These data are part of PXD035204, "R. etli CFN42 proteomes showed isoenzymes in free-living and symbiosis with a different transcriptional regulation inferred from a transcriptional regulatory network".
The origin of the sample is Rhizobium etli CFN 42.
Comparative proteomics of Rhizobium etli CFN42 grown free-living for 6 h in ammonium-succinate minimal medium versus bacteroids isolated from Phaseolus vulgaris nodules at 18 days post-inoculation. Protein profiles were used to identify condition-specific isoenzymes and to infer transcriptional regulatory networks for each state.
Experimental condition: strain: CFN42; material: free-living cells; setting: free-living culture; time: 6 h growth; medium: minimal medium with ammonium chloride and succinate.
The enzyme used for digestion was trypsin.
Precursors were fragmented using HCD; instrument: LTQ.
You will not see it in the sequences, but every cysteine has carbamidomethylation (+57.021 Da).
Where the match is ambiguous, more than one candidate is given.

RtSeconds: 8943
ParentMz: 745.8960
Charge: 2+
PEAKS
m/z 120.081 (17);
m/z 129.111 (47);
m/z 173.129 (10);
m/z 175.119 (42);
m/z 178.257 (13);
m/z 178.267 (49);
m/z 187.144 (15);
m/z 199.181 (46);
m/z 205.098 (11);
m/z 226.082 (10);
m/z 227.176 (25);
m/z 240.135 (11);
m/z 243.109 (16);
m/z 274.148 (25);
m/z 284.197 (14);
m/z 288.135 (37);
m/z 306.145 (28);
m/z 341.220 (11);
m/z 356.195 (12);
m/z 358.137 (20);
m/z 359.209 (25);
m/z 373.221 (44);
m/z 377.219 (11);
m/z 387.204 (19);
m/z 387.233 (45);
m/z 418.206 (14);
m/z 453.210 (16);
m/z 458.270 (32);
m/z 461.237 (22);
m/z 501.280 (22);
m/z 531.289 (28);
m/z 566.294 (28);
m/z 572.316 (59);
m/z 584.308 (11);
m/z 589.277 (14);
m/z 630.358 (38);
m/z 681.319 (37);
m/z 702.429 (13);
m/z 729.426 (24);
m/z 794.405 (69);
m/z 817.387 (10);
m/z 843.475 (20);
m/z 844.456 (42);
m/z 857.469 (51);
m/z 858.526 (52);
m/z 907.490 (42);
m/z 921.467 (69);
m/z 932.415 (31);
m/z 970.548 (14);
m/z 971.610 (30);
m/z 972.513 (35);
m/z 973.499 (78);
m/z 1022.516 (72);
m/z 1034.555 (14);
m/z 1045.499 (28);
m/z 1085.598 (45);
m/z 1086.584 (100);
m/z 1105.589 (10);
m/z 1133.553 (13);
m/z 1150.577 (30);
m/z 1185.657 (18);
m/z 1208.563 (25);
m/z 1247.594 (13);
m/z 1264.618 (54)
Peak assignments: 175.119 y1, 199.181 a2, 227.176 b2, 341.220 b3, 356.195 LNQ internal, 358.137 NQD internal, 453.210 y3, 566.294 y4, 584.308 b5, 681.319 y5, 794.405 y6, 907.490 y7, 1022.516 y8, 1133.553 y9-NH3, 1150.577 y9, 1247.594 y10-NH3, 1264.618 y10
What it could be:
#1 LLNQDIIDLYDR - 0.99
Molecular formula: C66H107N17O22
Theoretical neutral mass: 1489.7777 Da
Mass error: -0.1 ppm
Share of listed intensity explained: 28%
From protein: Hypothetical conserved protein (RHE_CH01168, Q2KB13)
Location: 222-233
Organism: Rhizobium etli
Neutral mass: 1489.777 Da
Likely interfering peptide: FGTVLENVVLNER (2+, m/z 745.40): 205.098 b2, 306.145 b3, 418.206 y3, 531.289 y4, 630.358 y5, 729.426 y6, 843.475 y7, 972.513 y8, 1085.598 y9